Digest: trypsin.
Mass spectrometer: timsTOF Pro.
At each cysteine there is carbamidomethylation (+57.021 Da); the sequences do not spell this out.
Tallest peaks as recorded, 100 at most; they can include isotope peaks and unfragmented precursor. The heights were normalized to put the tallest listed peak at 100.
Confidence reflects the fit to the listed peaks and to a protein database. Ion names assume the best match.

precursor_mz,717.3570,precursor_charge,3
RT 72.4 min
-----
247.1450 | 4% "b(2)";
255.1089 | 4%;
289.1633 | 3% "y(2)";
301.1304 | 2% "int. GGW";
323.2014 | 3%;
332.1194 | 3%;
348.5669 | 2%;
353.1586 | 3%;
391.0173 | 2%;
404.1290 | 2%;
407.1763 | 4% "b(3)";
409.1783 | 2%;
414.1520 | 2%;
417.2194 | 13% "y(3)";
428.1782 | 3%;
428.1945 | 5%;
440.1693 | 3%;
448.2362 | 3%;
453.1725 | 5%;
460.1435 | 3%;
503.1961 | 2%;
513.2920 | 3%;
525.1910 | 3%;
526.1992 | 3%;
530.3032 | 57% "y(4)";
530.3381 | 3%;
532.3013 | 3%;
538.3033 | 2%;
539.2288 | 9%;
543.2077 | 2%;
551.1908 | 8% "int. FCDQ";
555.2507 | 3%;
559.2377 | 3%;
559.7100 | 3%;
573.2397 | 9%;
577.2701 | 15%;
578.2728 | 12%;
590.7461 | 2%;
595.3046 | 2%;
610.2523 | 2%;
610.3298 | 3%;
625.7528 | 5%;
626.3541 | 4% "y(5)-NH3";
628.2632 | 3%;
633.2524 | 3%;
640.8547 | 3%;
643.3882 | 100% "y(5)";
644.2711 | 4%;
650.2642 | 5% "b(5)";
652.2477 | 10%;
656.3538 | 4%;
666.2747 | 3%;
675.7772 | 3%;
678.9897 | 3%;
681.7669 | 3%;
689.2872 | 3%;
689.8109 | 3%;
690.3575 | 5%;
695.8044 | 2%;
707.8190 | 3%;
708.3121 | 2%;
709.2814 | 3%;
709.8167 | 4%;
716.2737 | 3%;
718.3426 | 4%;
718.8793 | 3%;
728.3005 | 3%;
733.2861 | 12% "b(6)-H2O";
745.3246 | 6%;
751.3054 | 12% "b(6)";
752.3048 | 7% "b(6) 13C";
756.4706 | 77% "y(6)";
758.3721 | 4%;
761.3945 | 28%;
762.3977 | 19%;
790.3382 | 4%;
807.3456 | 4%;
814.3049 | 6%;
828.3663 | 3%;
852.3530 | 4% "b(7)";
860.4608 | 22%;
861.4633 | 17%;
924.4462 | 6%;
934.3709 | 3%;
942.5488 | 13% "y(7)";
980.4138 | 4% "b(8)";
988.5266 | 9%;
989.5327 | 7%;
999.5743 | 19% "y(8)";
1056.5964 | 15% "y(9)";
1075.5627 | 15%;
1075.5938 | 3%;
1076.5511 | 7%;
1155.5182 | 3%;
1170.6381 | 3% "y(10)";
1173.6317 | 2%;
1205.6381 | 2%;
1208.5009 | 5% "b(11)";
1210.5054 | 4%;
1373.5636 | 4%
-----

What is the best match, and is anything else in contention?
VFCDQTTQNGGWLLIQNR
Reliability: high, 99%
Could also be: none in contention
Likely also present: DLESQVALELCR, charge 2, m/z 716.86; its peaks: y(3) 448.24, y(5) 690.36, y(6) 761.39, y(7) 860.46, y(8) 988.53, y(9) 1075.56